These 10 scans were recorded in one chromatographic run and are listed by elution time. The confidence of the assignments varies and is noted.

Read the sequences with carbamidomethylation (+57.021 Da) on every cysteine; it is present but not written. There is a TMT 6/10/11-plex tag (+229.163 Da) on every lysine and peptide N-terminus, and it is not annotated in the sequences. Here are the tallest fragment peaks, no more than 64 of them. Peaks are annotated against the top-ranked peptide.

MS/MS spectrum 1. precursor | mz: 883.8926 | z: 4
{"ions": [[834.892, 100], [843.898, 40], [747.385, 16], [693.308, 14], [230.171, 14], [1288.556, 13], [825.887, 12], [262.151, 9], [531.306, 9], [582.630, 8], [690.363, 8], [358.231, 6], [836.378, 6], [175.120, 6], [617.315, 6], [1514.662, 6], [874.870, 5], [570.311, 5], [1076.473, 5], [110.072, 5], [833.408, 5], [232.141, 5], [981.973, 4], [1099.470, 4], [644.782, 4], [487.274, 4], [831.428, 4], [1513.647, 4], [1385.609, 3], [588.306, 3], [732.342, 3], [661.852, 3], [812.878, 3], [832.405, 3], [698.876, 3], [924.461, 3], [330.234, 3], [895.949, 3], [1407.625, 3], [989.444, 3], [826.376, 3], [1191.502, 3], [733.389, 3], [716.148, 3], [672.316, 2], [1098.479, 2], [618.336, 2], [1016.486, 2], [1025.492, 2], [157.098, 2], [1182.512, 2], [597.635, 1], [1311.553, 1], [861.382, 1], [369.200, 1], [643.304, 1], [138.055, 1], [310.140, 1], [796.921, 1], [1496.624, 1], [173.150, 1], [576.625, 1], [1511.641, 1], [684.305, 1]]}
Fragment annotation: y1 +R 175.120, y2 +G 232.141, y3 +H 369.200, y5 +TF 617.315, y6 +D 732.342, y7 +E 861.382, y8 +Q 989.444, y9 +S 1076.473, y10 +D 1191.502, y11 +P 1288.556, y11 2+ 644.782, y12 +P 1385.609, y12 2+ 693.308, b6 2+ 531.306, b8 2+ +SS 618.336, b9 2+ +S 661.852, b10 2+ +G 690.363, b11 2+ +N 747.385, b12 2+ +V 796.921, y12-H2O 2+ 684.305, b13-H3PO4 2+ 831.428, b14-H3PO4 2+ 895.949, b15-H3PO4 2+ 924.461, b16-H3PO4 2+ 981.973, b17-H3PO4 2+ 1025.492, internal PPD 310.140, imm(H) 110.072, whole tag 230.171
Top hit: NKGTSDSSSGNVS(+79.97)EGDSPPDSQEDTFHGR [confident]

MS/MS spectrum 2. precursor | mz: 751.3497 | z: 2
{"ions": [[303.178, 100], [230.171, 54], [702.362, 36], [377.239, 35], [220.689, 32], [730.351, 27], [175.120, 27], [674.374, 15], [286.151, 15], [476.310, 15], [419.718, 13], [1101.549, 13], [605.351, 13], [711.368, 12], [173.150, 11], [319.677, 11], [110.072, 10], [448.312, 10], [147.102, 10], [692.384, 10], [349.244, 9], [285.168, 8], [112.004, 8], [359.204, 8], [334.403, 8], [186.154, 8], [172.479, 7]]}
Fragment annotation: y1 +R 175.120, y2 +Q 303.178, y6 730.351, b1 +F 377.239, b2 +V 476.310, b3 +E 605.351, y2-H2O 285.168, y2-NH3 286.151, b4-H3PO4 674.374, b8-H3PO4 1101.549, a1 349.244, a2 448.312, precursor-H3PO4 2+ 702.362, whole tag 230.171
Top hit: FVES(+79.97)PSQDQR [fairly confident]; FVESPS(+79.97)QDQR [doubtful]
Same sequence; the site is what is uncertain.

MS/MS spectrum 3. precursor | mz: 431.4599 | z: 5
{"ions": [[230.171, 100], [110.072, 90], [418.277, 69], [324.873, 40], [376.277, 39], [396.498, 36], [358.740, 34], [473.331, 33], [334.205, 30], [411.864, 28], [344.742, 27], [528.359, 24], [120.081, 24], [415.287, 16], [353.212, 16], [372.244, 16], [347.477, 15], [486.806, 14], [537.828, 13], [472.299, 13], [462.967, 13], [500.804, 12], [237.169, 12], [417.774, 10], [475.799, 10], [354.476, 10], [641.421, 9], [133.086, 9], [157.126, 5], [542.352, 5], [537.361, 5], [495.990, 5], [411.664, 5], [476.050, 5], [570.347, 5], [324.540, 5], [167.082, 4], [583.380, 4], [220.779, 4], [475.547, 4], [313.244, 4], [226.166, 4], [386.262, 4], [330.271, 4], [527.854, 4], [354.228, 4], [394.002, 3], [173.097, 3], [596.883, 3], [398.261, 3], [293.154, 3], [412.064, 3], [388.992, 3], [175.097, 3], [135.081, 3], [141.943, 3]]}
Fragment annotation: y1 +K 376.277, y2 +P 473.331, y2 2+ 237.169, b2 2+ +EK 358.740, b4 2+ +FH 500.804, b4 3+ 334.205, b5 3+ +G 353.212, b6 3+ +K 472.299, y3-H3PO4 542.352, y4-H3PO4 641.421, y6-H3PO4 2+ 528.359, y7-H3PO4 2+ 596.883, precursor-H3PO4 5+ 411.864, internal GK 415.287, imm(H) 110.072, imm(F) 120.081, whole tag 230.171, precursor-H3PO4 5+ M+1 412.064
Top hit: EKFHGKVS(+79.97)PK [confident]

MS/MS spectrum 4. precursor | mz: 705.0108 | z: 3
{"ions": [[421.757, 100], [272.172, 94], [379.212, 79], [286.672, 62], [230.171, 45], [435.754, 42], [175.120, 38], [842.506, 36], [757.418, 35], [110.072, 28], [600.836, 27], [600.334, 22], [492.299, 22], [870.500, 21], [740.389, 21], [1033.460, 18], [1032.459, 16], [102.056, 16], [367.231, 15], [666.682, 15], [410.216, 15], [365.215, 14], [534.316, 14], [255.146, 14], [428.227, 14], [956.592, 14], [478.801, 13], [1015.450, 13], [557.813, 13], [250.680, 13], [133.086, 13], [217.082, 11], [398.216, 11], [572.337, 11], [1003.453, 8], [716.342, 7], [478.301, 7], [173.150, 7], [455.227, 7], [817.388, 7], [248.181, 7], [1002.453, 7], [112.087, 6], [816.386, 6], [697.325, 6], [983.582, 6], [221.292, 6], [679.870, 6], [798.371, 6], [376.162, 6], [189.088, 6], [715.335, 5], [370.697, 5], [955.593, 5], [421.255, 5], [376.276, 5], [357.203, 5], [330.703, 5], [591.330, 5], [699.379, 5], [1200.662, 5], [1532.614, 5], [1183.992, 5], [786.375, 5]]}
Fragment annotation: y1 +R 175.120, y2 +P 272.172, b3 +RAD 572.337, b3 2+ 286.672, b5 +AN 757.418, b5 2+ 379.212, b6 +L 870.500, b6 2+ 435.754, b7 +L 983.582, b7 2+ 492.299, b9 2+ +TD 600.334, y2-NH3 255.146, y4-H3PO4 428.227, y7-H3PO4 715.335, y8-H3PO4 816.386, y10-H3PO4 1032.459, b5-NH3 740.389, b5-NH3 2+ 370.697, b9-H2O 2+ 591.330, a6 842.506, a7 955.593, internal TD-CO 189.088, internal TD 217.082, imm(E) 102.056, imm(R-NH3) 112.087, whole tag 230.171, b9 2+ M+1 600.836, y8-H3PO4 M+1 817.388, y10-H3PO4 M+1 1033.460
Top hit: RADANLLTDTGTESS(+79.97)PR [fairly confident]; RADANLLTDTGTES(+79.97)SPR [doubtful]
Same sequence; the site is what is uncertain.

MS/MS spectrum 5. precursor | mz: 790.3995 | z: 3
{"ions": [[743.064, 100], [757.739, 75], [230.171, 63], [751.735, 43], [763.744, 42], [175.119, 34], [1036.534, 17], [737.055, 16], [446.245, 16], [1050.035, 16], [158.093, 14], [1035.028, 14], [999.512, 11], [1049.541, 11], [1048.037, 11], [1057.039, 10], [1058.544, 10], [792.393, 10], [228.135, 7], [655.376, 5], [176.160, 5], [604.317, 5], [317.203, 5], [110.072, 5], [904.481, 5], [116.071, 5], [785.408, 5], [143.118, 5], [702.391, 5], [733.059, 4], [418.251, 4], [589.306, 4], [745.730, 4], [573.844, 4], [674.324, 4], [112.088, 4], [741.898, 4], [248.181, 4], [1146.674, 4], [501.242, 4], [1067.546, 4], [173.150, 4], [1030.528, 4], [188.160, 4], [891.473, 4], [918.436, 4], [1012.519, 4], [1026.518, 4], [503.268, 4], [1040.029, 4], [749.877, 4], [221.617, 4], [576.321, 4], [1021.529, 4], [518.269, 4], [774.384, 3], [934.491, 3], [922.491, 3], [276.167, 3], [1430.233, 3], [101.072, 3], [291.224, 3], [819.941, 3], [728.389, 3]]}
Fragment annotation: y1 +R 175.119, y2 +T 276.167, y4 +NQ 518.269, y5 +A 589.306, y6 +L 702.391, y8 +KS 1146.674, y8 2+ 573.844, y9 2+ +Y 655.376, b1 +S 317.203, b2 +E 446.245, b3 +G 503.268, b4 +T 604.317, b6 +TS 792.393, y1-NH3 158.093, y4-NH3 501.242, b6-H2O 774.384, b10-H3PO4 2+ 741.898, b11-H3PO4 2+ 785.408, b14-H3PO4 2+ 934.491, a2 418.251, a4 576.321, precursor-H3PO4 3+ 757.739, imm(Q) 101.072, imm(R-NH3) 112.088, whole tag 230.171
Top hit: SEGTTSTS(+79.97)YKSLANQTR [tentative]; SEGTTST(+79.97)SYKSLANQTR [doubtful]; SEGTT(+79.97)STSYKSLANQTR [doubtful]; SEGTTS(+79.97)TSYKSLANQTR [doubtful]
Same sequence; the site is what is uncertain.

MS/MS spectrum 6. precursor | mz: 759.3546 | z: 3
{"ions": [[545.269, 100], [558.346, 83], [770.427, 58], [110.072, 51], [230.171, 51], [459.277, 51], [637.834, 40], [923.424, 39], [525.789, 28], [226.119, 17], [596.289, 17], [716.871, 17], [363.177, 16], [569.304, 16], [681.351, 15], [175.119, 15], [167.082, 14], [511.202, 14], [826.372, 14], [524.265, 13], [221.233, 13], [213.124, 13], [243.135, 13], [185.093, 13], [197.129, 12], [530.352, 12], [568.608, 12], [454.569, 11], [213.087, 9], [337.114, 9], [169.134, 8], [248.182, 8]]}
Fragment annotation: y1 +R 175.119, y5 545.269, y9 2+ 511.202, b3 +ASA 459.277, b4 +V 558.346, b6 +PD 770.427, y8-H3PO4 826.372, y9-H3PO4 923.424, a4 530.352, internal PS-H2O 167.082, internal VP-CO 169.134, internal PS 185.093, internal VP 197.129, internal PD 213.087, whole tag 230.171
Top hit: ASAVPDPSSVDPPS(+79.97)DPSADR [fairly confident]

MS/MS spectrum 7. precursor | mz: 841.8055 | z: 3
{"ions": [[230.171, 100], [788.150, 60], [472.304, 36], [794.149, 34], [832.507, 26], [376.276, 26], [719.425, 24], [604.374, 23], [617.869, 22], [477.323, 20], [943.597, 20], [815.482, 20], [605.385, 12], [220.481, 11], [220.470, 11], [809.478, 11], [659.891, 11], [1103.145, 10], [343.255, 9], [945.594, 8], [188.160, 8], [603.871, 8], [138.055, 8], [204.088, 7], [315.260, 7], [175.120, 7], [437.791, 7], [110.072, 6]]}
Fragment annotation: y1 +K 376.276, y2 +T 477.323, y3 +Q 605.385, y4 +N 719.425, y5 +L 832.507, y6 +I 945.594, b1 +I 343.255, b4 2+ +SSK 437.791, y5-NH3 815.482, b5-H3PO4 943.597, b5-H3PO4 2+ 472.304, b8-H3PO4 2+ 617.869, a1 315.260, imm(H) 110.072, whole tag 230.171
Top hit: ISSKS(+79.97)PGHM(+15.99)VILNQTK [confident]

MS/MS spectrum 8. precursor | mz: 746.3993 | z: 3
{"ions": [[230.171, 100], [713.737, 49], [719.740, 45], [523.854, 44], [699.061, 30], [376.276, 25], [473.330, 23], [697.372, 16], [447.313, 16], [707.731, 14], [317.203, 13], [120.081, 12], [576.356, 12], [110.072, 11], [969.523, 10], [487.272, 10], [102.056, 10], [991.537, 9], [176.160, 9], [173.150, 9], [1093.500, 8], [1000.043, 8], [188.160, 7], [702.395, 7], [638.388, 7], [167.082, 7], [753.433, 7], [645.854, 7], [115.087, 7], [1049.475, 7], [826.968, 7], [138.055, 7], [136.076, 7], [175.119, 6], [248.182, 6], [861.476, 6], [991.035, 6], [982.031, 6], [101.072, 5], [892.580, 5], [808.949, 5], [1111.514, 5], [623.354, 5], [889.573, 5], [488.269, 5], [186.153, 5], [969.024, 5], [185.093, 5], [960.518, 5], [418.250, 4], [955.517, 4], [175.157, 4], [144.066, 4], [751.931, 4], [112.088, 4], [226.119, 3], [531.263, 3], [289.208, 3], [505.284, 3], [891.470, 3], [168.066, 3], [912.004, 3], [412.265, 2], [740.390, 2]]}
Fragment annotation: y1 +K 376.276, y2 +A 447.313, y3 +E 576.356, y5 2+ +LK 523.854, y7 2+ +ND 638.388, y9 2+ +TE 753.433, y10 2+ +F 826.968, b1 +S 317.203, b2 +T 418.250, y11-H3PO4 2+ 861.476, y12-H3PO4 2+ 912.004, b3-H3PO4 487.272, b8-H3PO4 1093.500, a1 289.208, precursor-H3PO4 3+ 713.737, precursor-H2O 3+ 740.390, imm(E) 102.056, imm(F) 120.081, whole tag 230.171
Top hit: STS(+79.97)FTENDLKEAK [fairly confident]; STSFT(+79.97)ENDLKEAK [doubtful]
Same sequence; the site is what is uncertain.

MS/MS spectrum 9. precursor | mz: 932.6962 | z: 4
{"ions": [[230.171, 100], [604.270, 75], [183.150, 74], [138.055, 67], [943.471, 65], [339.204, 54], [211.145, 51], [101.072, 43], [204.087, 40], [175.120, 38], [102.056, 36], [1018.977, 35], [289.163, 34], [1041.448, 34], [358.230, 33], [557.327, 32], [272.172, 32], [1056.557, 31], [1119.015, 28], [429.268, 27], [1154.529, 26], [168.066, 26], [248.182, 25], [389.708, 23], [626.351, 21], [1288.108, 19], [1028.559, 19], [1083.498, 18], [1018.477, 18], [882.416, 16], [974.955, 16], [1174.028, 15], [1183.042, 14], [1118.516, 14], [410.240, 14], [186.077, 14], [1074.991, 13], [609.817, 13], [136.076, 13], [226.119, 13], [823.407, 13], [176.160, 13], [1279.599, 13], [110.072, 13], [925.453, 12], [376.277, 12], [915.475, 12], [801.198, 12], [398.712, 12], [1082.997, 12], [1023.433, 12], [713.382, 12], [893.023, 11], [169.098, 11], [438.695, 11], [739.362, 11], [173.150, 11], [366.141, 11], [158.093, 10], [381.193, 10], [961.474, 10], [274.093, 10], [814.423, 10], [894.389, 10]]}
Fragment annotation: y1 +R 175.120, y2 +N 289.163, y5 +GEE 604.270, y9 2+ 609.817, y14 2+ 882.416, y16 2+ +GQ 974.955, y17 2+ +S 1018.477, y18 2+ +E 1082.997, y19 2+ +A 1118.516, b1 +Q 358.230, b2 +A 429.268, b3 +Q 557.327, b7 1041.448, b8 +I 1154.529, y1-NH3 158.093, y20-NH3 2+ 1174.028, b4-H3PO4 626.351, b5-H3PO4 713.382, b6-H3PO4 814.423, b6-H2O 894.389, b7-H3PO4 943.471, b7-H2O 1023.433, b8-H3PO4 1056.557, internal PLQ 339.204, internal PLQA 410.240, imm(Q) 101.072, imm(E) 102.056, whole tag 230.171, y17 2+ M+1 1018.977, y18 2+ M+1 1083.498, y19 2+ M+1 1119.015
Top hit: QAQS(+79.97)STEIPLQAESGQGTEEEAAKDGEENR [leaning]; QAQSS(+79.97)TEIPLQAESGQGTEEEAAKDGEENR [doubtful]
Same sequence; the site is what is uncertain.

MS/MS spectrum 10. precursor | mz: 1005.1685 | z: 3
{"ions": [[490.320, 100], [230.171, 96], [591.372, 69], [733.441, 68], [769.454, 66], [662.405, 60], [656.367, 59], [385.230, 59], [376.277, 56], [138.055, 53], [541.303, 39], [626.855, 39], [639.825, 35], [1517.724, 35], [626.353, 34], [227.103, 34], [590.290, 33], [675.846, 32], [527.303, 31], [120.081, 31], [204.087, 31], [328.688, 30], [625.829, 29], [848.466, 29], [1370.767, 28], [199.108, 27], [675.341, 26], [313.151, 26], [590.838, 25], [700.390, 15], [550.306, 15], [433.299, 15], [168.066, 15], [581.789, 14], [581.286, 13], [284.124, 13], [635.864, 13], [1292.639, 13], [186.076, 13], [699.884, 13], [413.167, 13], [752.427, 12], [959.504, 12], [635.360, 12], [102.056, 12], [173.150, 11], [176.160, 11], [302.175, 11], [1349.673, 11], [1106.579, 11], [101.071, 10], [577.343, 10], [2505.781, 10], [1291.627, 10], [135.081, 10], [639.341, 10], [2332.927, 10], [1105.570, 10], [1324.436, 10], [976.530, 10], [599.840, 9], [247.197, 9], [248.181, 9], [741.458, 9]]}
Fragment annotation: y1 +K 376.277, y2 +G 433.299, y3 +G 490.320, y4 +T 591.372, y5 +A 662.405, y6 +A 733.441, y7 +D 848.466, y8 +Q 976.530, y9 +E 1105.570, y11 +GE 1291.627, y13 +PE 1517.724, b8 2+ 590.290, b9 2+ +V 639.825, b10 +A 1349.673, b10 2+ 675.341, y8-NH3 959.504, b4-H3PO4 656.367, b4-H3PO4 2+ 328.688, b5-H3PO4 769.454, b5-H3PO4 2+ 385.230, b8-H3PO4 2+ 541.303, b8-H2O 2+ 581.286, b9-H3PO4 2+ 590.838, b10-H3PO4 2+ 626.353, b11-H3PO4 2+ 699.884, internal PE-CO 199.108, internal PE 227.103, internal PEG 284.124, internal PSQ 313.151, internal PEGE 413.167, imm(Q) 101.071, imm(E) 102.056, imm(F) 120.081, whole tag 230.171, b8-H2O 2+ M+1 581.789, b10-H3PO4 2+ M+1 626.855, b10 2+ M+1 675.846, b11-H3PO4 2+ M+1 700.390, y9 M+1 1106.579, y11 M+1 1292.639
Top hit: SRNS(+79.97)LPSQVAFPEGEEQDAATGGK [leaning]; S(+79.97)RNSLPSQVAFPEGEEQDAATGGK [doubtful]
Same sequence; the site is what is uncertain.

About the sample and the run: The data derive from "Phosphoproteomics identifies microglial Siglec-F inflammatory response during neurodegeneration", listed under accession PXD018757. This sample is of Mus musculus origin. Recorded for this sample: method: TMT labelled, phosphopeptide enrichment, LC-MS/MS. Digestion protease: trypsin. Method used for fragmentation: HCD.